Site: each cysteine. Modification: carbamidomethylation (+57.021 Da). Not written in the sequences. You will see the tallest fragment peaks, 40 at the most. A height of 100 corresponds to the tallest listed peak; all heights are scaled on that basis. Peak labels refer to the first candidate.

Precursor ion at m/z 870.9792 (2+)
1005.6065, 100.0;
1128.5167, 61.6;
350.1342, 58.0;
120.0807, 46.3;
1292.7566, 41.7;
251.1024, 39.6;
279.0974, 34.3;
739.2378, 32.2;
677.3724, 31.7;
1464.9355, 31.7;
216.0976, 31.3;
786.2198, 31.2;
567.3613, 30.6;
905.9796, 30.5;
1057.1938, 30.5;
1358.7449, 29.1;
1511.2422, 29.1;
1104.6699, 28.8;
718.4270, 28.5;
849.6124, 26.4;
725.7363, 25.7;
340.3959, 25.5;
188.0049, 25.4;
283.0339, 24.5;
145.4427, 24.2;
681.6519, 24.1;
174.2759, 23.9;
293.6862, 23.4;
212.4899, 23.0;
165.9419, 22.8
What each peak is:
251.1024: a2
279.0974: b2
350.1342: b3
567.3613: y5
1005.6065: y9
1104.6699: y10
1292.7566: y12
Best hit: DYAVSTVPVLEGLHLK 90%
Modified residues: none
Elemental formula: C80H129N19O24
Theoretical neutral mass: 1739.9458 Da
Precursor error: -1.1 ppm
Bond coverage: 6 of 15
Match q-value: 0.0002
Protein's organism: Sparus aurata
Neutral mass: 1739.944 Da

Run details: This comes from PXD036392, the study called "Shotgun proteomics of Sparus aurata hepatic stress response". Species: Sparus aurata. Protease used: trypsin. Instrument of acquisition: Q Exactive.